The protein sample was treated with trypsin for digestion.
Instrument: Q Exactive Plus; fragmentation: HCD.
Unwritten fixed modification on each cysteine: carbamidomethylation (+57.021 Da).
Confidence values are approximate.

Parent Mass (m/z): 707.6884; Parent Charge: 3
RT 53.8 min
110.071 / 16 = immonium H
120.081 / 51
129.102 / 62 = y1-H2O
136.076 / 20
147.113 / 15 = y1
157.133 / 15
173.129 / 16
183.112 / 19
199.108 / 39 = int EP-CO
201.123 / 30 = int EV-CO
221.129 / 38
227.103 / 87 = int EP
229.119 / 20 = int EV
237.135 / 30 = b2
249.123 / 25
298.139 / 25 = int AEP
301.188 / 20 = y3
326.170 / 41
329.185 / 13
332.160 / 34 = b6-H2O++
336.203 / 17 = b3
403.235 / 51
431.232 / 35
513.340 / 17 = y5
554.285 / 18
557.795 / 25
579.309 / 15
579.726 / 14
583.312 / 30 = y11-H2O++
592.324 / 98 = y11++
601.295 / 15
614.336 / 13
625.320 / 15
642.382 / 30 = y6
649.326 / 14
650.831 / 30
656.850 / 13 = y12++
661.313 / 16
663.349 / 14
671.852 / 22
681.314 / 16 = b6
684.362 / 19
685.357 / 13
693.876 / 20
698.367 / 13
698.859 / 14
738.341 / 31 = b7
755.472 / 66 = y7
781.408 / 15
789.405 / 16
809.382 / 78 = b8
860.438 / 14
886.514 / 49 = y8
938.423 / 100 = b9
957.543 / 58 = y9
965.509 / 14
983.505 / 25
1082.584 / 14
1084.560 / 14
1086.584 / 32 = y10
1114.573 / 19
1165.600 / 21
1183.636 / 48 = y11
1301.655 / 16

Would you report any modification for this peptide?
No modifications to list.

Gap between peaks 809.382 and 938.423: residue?
That is a gap of 129.041, so it matches glutamate (E) (residue mass 129.043).

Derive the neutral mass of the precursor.
2120.043 Da, which is the difference m/z − 1.00728 multiplied by 3.

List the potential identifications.
VHVSEEGAEPEAMLEVLGPK 99%